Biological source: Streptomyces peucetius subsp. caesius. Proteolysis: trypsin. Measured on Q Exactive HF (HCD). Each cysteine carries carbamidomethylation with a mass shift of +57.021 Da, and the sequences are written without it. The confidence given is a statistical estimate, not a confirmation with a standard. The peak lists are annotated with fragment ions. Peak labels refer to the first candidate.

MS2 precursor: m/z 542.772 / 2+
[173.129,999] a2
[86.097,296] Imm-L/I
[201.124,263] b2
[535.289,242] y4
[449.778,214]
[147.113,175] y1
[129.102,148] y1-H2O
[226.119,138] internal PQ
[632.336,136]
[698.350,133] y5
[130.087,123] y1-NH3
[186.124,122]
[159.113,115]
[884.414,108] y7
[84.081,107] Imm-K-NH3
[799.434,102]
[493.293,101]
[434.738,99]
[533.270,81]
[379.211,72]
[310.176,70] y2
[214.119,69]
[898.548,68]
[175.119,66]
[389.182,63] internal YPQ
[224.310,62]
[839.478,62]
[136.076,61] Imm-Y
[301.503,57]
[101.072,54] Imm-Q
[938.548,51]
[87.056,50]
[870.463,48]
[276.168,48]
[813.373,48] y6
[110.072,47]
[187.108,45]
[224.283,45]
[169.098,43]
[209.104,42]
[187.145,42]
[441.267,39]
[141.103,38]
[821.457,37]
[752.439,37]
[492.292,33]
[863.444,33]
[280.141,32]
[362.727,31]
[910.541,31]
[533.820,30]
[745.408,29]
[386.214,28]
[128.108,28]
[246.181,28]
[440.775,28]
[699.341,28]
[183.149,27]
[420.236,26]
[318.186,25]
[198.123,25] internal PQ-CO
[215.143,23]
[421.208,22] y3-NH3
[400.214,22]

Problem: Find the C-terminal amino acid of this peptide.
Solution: K = lysine.

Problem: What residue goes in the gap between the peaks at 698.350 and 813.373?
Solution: The gap equals 115.023 and corresponds to aspartate (D), which has a residue mass of 115.027.

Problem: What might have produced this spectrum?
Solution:
1. SLADYPQYK, 99%
Further peaks fit a co-eluting peptide: HAAVLSSGGTIVQETR (3+), giving 175.119 = y1, 209.104 = b2, 276.168 = y2, 280.141 = b3, 379.211 = b4, 492.292 = b5, 533.270 = y4, 632.336 = y5